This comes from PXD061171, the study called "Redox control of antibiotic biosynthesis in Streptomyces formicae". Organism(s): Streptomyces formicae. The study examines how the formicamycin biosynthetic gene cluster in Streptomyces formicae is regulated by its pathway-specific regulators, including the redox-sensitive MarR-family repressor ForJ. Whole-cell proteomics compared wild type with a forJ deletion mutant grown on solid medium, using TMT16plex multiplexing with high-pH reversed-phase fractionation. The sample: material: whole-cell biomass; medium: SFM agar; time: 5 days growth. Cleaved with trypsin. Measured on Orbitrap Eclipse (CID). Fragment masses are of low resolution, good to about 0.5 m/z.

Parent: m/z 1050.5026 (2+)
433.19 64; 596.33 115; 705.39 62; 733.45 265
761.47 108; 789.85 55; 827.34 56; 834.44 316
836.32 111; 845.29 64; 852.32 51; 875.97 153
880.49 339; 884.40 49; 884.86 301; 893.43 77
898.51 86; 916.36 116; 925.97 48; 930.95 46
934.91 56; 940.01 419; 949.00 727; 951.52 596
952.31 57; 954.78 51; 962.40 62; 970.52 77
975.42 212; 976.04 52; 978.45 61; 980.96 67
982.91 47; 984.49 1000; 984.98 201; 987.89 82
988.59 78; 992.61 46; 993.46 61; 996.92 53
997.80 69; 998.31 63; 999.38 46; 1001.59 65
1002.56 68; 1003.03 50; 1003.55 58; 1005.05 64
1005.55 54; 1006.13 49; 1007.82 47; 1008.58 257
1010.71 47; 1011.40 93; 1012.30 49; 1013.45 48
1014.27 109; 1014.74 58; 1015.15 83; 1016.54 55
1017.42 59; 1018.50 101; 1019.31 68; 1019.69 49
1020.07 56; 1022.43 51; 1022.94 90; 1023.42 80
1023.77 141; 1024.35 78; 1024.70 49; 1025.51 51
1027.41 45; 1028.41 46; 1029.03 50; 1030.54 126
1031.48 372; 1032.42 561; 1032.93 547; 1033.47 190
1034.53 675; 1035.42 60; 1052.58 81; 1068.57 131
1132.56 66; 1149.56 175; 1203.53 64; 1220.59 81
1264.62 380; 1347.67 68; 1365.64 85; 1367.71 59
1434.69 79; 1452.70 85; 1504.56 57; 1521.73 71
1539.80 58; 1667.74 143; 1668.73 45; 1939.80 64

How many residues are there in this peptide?
It contains 18 residues.

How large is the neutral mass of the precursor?
The value is 2098.991 Da, the product of (m/z − 1.00728) and 2.

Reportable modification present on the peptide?
Yes, list a TMTpro tag on the N-terminus.

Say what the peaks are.
b3 = 596.33 | a4 = 705.39 | b4 = 733.45 | b12-H2O++ = 761.47 | y16++ or b14++ = 834.44 | y9 = 836.32 | b15-H2O++ = 875.97 | b5 = 880.49 | b15++ = 884.86 | b16++ = 949.00 | b6 = 951.52 | b17++ = 984.49 | y11-H2O = 1030.54 | y11-NH3 = 1031.48 | b7-H2O = 1034.53 | b7-H2O M+1 = 1035.42 | b7 = 1052.58 | y12 or b8 = 1149.56 | y13-NH3 = 1203.53 | y13 = 1220.59 | b9 = 1264.62 | b10-H2O = 1347.67 | b10 = 1365.64 | y14 = 1367.71 | b11-H2O = 1434.69 | b11 = 1452.70 | b12-H2O = 1521.73 | b12 = 1539.80 | y16 = 1667.74 | y16 M+1 = 1668.73

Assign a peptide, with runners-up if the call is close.
[+304.2071]-GAYHFATPDTSSGATQAN
P(correct): 0.99

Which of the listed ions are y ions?
y9, y13, y14 and y16.

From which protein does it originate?
Lysozyme (KY5_5424c, A0A291QFQ6), residues 125 to 142.

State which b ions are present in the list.
b3, b4, b5, b6, b7, b9, b10, b11, b12, b15, b16 and b17.

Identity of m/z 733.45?
The ion b4 gives the peak at m/z 733.45; it corresponds to the first 4 residues (GAYH), charge 1+.